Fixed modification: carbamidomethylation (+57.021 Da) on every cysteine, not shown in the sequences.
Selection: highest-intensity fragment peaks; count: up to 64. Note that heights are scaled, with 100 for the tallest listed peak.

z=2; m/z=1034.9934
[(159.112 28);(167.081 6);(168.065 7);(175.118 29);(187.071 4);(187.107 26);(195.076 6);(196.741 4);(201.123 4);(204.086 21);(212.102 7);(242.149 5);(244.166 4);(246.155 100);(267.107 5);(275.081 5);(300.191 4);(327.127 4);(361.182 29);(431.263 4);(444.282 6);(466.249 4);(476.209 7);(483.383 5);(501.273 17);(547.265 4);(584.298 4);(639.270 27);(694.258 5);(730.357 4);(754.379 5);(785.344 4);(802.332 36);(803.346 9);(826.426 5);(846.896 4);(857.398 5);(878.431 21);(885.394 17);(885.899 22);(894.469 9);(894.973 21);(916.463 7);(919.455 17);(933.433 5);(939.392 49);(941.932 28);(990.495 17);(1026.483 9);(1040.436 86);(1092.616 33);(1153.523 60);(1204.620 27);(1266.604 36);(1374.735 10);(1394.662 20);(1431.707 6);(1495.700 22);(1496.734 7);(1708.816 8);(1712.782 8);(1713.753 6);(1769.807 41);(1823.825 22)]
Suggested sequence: SVIGGCTQLLTHYYDDAR [0.99]
Mods: only the fixed ones; Chemical formula: C89H137N25O30S; Calculated monoisotopic mass: 2067.9684 Da; Mass error: +1.9 ppm; Explained intensity: 68%; Organism: Mus musculus; Residues the ladder does not order: S1-V2, G5-C6
Peak annotations: 246.155: y2 | 1040.436: y8 | 1153.523: y9 | 939.392: y7 | 1769.807: y15 | 802.332: y6 | 1266.604: y10 | 175.118: y1 | 361.182: y3 | 941.932: y16++ | 159.112: a2 | 639.270: y5 | 187.107: b2 | 885.899: y15++ isotope | 1495.700: y12 | 1823.825: b16 | 1394.662: y11 | 885.394: y15++ | 1026.483: precursor-NH3++ | 1712.782: y14 | 916.463: b9 | 476.209: y4 | 933.433: y16-NH3++ | 242.149: internal-QL | 275.081: internal-GGC | 187.071: internal-DA | 300.191: b3

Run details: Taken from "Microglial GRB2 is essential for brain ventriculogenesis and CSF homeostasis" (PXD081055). The sample was obtained from Mus musculus. Digestion of the proteins employed trypsin. Run on Q Exactive Plus, fragmented with HCD.